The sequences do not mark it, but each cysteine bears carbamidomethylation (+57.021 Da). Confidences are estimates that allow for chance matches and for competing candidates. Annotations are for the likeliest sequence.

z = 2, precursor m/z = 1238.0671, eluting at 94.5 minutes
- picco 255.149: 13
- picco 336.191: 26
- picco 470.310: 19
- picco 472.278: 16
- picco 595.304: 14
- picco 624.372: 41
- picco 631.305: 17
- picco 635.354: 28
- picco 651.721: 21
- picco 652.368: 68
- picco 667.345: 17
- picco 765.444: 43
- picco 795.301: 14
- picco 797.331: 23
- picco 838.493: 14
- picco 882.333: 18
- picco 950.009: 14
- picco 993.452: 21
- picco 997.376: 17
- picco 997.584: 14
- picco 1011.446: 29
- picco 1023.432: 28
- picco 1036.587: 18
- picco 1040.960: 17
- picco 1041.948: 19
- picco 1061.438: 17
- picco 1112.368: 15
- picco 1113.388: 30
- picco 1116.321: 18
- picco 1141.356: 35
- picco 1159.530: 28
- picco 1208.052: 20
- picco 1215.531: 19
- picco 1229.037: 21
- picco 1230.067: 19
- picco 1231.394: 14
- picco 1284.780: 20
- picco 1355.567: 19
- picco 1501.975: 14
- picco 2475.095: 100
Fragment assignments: a7 at 624.372 | b7 at 652.368 | b8 at 765.444 | y8 at 795.301 | y9 at 882.333 | y10 at 997.376 | y20²⁺ at 1040.960 | parent-H2O²⁺ at 1229.037
Sequences that fit:
#1 [Gln->pyro-Glu]-QGLLTGVLANQWVDDSGCGDSSGR (confidence 90%)
PTMs: cyclisation to pyroglutamate on the N-terminus | Chemical formula: C102H159N31O39S | Calculated mass: 2474.1132 Da | Precursor mass error: +2.6 ppm | Intensity explained: 25% | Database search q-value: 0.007 | Residues the ladder does not order: Q1-L4, T5-V7, A9-D14, G17-R24

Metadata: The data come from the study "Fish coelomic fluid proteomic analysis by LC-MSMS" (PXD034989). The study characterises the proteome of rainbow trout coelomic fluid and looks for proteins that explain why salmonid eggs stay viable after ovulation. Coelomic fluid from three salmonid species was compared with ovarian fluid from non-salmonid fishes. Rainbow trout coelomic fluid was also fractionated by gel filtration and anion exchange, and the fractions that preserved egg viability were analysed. Protease for the digest: trypsin. Instrument = timsTOF Pro.